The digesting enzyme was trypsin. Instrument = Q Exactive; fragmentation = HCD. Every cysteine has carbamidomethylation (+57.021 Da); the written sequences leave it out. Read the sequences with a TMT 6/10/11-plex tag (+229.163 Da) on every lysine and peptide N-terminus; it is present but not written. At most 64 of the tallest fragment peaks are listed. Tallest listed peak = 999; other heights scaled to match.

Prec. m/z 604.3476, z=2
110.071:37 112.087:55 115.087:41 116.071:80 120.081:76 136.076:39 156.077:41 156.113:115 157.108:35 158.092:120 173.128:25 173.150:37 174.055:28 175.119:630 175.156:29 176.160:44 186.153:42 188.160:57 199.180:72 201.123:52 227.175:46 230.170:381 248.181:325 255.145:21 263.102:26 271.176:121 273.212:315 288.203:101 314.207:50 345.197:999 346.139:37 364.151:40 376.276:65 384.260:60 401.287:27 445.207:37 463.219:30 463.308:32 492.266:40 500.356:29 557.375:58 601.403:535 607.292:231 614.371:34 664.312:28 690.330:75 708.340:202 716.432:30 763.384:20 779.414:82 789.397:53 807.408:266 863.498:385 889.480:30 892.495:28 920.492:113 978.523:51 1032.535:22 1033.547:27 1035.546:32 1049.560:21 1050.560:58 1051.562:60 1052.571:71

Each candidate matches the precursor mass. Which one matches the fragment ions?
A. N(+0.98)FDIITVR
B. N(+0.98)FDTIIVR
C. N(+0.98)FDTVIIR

Result: C, N(+0.98)FDTVIIR.

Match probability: 0.99
Fragment annotation: [(112.09, "Imm-R-NH3"), (120.08, "Imm-F"), (157.11, "y1-H2O"), (158.09, "y1-NH3"), (173.13, "int. TV-CO"), (175.12, "y1"), (199.18, "int. II-CO"), (201.12, "int. TV"), (227.18, "int. II"), (230.17, "whole tag"), (263.10, "int. FD"), (271.18, "y2-NH3"), (288.20, "y2"), (314.21, "int. TVI"), (345.20, "b1"), (346.14, "int. FDT-H2O"), (364.15, "int. FDT"), (384.26, "y3-NH3"), (401.29, "y3"), (463.22, "int. FDTV"), (492.27, "b2"), (500.36, "y4"), (601.40, "y5"), (607.29, "b3"), (690.33, "b4-H2O"), (708.34, "b4"), (716.43, "y6"), (779.41, "a5"), (789.40, "b5-H2O"), (807.41, "b5"), (863.50, "y7"), (892.50, "a6"), (920.49, "b6")]